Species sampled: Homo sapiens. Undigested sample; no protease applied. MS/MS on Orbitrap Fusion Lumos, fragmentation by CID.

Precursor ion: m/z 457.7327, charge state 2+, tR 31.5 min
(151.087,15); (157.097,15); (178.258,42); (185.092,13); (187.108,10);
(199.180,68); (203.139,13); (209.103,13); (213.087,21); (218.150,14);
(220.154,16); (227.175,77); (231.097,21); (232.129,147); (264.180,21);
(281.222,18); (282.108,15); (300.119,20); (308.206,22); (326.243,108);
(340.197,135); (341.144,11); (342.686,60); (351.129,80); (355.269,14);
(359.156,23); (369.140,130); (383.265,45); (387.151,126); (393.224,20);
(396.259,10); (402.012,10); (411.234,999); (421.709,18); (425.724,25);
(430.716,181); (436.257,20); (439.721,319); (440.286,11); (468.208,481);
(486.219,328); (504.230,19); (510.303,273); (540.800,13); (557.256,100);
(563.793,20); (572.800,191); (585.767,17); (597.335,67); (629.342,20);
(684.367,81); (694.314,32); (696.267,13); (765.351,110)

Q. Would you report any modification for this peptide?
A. No, nothing to report.

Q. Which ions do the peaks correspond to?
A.
mz,ion
203.139,y2
340.197,y3
411.234,y4
510.303,y5
597.335,y6
684.367,y7
342.686,y7^2
231.097,b2
504.230,b5
393.224,y4-H2O
213.087,b2-H2O
300.119,b3-H2O
387.151,b4-H2O
486.219,b5-H2O
557.256,b6-H2O
694.314,b7-H2O
765.351,b8-H2O
187.108,internal SV
209.103,internal AH

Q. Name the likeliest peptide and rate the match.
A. ETSSVAHAL
Estimated confidence: confident, 99%

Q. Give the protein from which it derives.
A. G patch domain-containing protein 1 (GPATCH1, Q9BRR8), residues 798 to 806.

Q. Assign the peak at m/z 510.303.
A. Identity of m/z 510.303: y5 - the last 5 residues (VAHAL), charge 1+.

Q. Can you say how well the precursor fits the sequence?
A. A theoretical m/z of 457.7325 puts the error at +0.4 ppm.